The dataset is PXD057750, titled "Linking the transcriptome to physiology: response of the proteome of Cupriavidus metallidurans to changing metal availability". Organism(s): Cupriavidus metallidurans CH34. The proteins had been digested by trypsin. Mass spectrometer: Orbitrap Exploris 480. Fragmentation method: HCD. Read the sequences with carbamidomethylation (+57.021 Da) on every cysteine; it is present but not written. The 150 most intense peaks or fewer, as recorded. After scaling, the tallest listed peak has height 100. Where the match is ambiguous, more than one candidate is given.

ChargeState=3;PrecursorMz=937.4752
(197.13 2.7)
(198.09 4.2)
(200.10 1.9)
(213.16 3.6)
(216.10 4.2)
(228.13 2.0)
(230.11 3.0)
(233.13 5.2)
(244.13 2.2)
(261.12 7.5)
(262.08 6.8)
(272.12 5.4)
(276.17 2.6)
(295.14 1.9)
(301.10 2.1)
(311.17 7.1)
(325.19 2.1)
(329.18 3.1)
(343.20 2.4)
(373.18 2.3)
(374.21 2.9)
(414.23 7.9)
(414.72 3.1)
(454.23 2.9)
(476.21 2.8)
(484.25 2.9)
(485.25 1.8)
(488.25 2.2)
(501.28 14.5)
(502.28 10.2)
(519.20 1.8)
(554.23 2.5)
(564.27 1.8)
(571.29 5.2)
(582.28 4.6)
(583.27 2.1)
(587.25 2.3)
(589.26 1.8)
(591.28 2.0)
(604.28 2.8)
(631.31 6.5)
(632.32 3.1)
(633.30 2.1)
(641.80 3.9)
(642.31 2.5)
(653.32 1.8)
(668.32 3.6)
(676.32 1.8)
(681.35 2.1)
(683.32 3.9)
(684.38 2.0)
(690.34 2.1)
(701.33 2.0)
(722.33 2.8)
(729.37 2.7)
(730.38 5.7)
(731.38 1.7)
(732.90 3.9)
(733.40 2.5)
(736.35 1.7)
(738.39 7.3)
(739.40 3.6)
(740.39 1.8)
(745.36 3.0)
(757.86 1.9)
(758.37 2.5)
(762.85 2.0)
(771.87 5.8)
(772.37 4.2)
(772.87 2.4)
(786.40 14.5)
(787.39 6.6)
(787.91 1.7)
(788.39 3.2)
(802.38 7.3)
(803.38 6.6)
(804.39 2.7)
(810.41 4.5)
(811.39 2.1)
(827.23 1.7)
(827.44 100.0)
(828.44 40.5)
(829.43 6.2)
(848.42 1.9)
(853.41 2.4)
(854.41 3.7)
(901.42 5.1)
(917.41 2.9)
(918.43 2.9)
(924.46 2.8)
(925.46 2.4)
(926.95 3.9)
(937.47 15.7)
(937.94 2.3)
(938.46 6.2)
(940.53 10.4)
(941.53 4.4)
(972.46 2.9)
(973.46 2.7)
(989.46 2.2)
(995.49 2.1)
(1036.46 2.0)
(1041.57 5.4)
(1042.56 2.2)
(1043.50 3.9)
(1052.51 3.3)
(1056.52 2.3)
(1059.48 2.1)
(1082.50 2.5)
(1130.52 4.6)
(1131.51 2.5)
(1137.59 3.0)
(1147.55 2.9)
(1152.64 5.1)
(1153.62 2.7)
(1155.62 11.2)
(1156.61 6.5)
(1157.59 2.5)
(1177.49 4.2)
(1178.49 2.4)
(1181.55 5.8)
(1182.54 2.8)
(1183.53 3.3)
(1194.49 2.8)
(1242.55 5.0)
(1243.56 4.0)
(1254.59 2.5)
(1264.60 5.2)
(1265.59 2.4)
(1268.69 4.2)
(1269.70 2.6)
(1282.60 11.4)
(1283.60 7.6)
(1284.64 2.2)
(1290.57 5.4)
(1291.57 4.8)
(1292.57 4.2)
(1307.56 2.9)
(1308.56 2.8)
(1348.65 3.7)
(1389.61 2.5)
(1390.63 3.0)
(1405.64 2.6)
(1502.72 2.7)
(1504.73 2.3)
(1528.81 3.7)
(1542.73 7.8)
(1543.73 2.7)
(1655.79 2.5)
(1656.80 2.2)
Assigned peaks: int. PV (197.13), int. NT-H2O (198.09), int. QA (200.10), int. NT (216.10), int. IN (228.13), int. TQ (230.11), int. PY-CO (233.13), a3 (244.13), int. PY (261.12), b3 (272.12), int. VTQ-H2O (311.17), int. VTQ (329.18), y3 (374.21), y7^2 (414.23), y7^2+i (414.72), b5-H2O (454.23), y4-NH3 (485.25), int. PYIN (488.25), y4 (502.28), b6-H2O (582.28), b6-NH3 (583.27), b11^2 (591.28), y5 (631.31), b12-NH3^2 (633.30), b12^2 (641.80), b12^2+i (642.31), int. PVEQQA (653.32), int. PFHAET (683.32), b13^2 (690.34), y6 (730.38), y6+i (731.38), b14-H2O^2 (762.85), b14^2 (771.87), b14^2+i (772.37), b14^2+2i (772.87), y7-NH3 (810.41), y7 (827.44), y7+i (828.44), b17-H2O^2 (926.95), precursor^3 (937.47), y8 (940.53), y8+i (941.53), y9 (1041.57), b10 (1052.51), y10-H2O (1137.59), y10 (1155.62), b11 (1181.55), b12-H2O (1264.60), b12-H2O+i (1265.59), y11 (1268.69), y11+i (1269.70), b12 (1282.60), b12+i (1283.60), y13 (1528.81), b14 (1542.73), b14+i (1543.73), b15 (1655.79), b15+i (1656.80)
Match: VN(+0.98)GVTQPFHAETPYINTIPVEQQAR
Certainty: highly likely, 95%
PTMs: deamidation on N2 | Error: +0.1 ppm | Intensity explained: 56% | Bond coverage: 14 of 24 | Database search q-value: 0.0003 | Source protein: Pyruvate dehydrogenase E1 component (aceE, Q1LP44) | Precursor neutral mass: 2809.404 Da | Order not fixed by the main ion series: V1-G3, V4-A10, Q23-R25